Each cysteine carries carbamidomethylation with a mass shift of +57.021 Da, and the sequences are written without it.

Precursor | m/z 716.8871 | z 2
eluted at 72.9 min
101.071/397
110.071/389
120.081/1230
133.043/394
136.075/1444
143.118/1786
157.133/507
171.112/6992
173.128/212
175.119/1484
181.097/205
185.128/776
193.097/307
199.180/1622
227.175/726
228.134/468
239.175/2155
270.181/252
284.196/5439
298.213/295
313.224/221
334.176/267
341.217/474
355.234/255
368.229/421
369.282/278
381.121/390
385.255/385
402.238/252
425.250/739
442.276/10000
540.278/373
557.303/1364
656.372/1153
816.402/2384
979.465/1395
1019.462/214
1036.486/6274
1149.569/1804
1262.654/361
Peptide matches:
#1 VALLGYCVDGPLR: 0.99
Modifications: only the fixed ones
Formula: C64H105N17O18S
Theoretical neutral mass: 1431.7544 Da
Precursor mass error: +3.6 ppm
Bond coverage: 10 of 12
Order not shown by the fragments: V1-A2, P11-L12
Identified fragments:
ion	m/z
y1	175.119
y3	385.255
y4	442.276
y5	557.303
y6	656.372
y7	816.402
y8	979.465
y9	1036.486
y10	1149.569
y11	1262.654
b2	171.112
b3	284.196
y3-17	368.229
y4-17	425.250
y5-17	540.278
y9-17	1019.462
a2	143.118
internal AL-28	157.133
internal AL	185.128
internal LL-28	199.180
internal LL	227.175
internal ALL	298.213
internal LGY	334.176
internal ALLG	355.234
internal GYC	381.121
Imm-C(cam)	133.043
Imm-Y	136.075

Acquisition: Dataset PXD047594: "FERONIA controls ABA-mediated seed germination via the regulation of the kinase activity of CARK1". Sample from Arabidopsis thaliana. The sample: material: immunoprecipitated protein; extract: immunoprecipitation, tryptic digest. Digestion protease: trypsin. Acquired on Q Exactive HF with HCD.